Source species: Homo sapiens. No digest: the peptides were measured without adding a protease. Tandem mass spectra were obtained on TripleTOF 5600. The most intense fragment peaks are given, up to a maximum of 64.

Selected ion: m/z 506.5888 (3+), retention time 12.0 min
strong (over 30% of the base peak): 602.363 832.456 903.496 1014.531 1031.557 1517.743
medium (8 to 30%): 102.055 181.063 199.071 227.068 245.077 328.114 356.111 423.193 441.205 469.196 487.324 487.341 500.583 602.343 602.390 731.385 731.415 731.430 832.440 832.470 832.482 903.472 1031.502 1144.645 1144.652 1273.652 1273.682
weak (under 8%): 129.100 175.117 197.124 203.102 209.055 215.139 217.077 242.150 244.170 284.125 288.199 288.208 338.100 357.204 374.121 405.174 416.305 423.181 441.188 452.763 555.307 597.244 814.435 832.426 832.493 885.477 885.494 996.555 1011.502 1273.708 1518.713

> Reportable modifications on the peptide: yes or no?
No.

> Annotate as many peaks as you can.
y1+ = 175.117 | y2+ = 288.199 | y3+ = 416.305 | y4+ = 487.341 | y4++ = 244.170 | y5+ = 602.363 | y6+ = 731.415 | y7+ = 832.456 | y8+ = 903.496 | y9+ = 1031.557 | y10+ = 1144.645 | y11+ = 1273.682 | b2+ = 245.077 | b3+ = 374.121 | y6-H2O++ = 357.204 | y7-H2O+ = 814.435 | y8-H2O+ = 885.477 | y9-NH3+ = 1014.531 | b2-H2O+ = 227.068 | b3-H2O+ = 356.111 | b4-H2O+ = 469.196 | b5-H2O+ = 597.244 | a1+ = 102.055 | a2+ = 217.077 | prec-H2O+++ = 500.583 | prec+ = 1517.743 | int LQ = 242.150

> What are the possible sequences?
1) EDELQATEDAKLR - secure